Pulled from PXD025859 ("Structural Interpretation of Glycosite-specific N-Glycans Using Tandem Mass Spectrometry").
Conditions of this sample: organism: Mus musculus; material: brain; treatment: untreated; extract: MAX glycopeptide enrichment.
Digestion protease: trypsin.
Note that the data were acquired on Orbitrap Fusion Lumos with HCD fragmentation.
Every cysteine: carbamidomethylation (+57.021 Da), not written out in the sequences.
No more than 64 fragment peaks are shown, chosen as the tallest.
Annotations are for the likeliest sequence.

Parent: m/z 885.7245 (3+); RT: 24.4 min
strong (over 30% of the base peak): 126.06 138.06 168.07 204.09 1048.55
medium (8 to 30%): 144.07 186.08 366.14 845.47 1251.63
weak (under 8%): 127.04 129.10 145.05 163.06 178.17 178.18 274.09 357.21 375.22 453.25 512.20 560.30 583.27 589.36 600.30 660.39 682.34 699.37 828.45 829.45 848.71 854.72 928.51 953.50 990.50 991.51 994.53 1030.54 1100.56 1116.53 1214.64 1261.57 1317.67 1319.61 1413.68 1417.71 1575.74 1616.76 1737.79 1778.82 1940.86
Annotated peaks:
  129.10 y1-H2O
  138.06 HexNAc fragment
  144.07 HexNAc fragment
  168.07 HexNAc-2H2O
  186.08 HexNAc-H2O
  204.09 HexNAc
  357.21 y3-H2O
  366.14 HexHexNAc
  375.22 y3
  453.25 b5-H2O
  512.20 HexHexNAcFuc
  583.27 b6-NH3
  589.36 y5
  600.30 b6
  660.39 y6
  682.34 b7-NH3
  699.37 b7
  845.47 Y0
  1048.55 Y1
  1251.63 Y2
  1413.68 Y3
  1575.74 Y4
  1737.79 Y5
Top candidate: ANATIEVK plus an N-glycan near 1810 Da; its composition is open
Confidence: 90%